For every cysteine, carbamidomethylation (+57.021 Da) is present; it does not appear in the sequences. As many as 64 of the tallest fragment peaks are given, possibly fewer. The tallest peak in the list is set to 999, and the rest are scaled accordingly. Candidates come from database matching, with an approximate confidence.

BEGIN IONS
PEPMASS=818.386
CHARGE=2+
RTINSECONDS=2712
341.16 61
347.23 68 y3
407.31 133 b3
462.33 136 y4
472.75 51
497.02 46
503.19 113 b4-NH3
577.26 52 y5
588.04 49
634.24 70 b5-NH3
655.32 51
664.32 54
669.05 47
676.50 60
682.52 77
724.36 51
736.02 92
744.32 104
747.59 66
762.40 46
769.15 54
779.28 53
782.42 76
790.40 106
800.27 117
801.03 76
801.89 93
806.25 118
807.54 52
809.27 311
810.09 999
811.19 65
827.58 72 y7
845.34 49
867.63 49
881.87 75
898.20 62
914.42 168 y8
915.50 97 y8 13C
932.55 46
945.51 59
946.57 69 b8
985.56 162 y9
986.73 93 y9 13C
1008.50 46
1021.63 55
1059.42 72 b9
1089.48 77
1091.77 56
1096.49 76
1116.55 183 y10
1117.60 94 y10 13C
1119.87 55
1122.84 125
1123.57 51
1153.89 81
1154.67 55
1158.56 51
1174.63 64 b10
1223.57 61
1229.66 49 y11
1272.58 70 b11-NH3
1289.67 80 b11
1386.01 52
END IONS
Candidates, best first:
#1 QDYIMASHLDDLSK - 99%
PTMs: none
Matched intensity: 31%
Bonds covered: 9 of 13
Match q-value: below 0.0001
Measured neutral mass: 1634.757 Da

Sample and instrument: The analysed material came from Cutibacterium granulosum DSM 20700. Proteolysis was carried out with trypsin. The spectra come from Orbitrap Fusion Lumos, and fragmentation was by CID. Low-resolution MS/MS; allow 0.5 m/z on fragment masses.